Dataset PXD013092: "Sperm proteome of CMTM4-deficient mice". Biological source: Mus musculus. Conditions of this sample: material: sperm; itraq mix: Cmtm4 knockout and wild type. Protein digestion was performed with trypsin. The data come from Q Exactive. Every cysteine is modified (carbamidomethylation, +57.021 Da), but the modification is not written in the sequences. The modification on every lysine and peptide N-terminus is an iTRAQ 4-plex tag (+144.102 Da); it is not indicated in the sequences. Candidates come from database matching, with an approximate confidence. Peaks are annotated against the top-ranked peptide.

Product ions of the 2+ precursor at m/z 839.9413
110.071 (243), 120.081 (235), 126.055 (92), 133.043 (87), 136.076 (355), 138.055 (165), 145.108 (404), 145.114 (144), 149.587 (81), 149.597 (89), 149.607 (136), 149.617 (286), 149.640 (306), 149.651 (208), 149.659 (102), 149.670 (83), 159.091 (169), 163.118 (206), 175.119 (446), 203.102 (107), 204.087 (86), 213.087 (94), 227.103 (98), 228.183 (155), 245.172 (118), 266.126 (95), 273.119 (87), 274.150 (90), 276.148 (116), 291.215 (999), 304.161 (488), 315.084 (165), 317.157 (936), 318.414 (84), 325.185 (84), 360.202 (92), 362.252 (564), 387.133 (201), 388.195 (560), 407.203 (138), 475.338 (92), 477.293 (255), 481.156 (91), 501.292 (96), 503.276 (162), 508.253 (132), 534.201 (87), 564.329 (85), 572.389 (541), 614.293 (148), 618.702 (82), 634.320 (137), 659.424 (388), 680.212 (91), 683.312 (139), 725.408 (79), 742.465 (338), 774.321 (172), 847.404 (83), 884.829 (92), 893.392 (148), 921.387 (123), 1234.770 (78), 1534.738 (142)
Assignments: 291.215 is y1 +K, 362.252 is y2 +A, 475.338 is y3 +L, 572.389 is y4 +P, 659.424 is y5 +S, 317.157 is b2 +GD, 388.195 is b3 +A, 614.293 is b5 +PE, 774.321 is b6 +C, 921.387 is b7 +F, 360.202 is a3, 893.392 is a7, 387.133 is int(PEC), 534.201 is int(PECF), 120.081 is F immonium, 133.043 is C(cam) immonium, 145.108 is whole tag
Candidates, best first: {"GDAPECFVSPLAK": "secure"}
Molecular formula: C69[13C]6H119N17[15N]2O22S; Calculated monoisotopic mass: 1677.8640 Da; Matched intensity: 45%; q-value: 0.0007; Organism: Mus musculus; Precursor neutral mass: 1677.868 Da; Order not fixed by the main ion series: G1-D2, P4-E5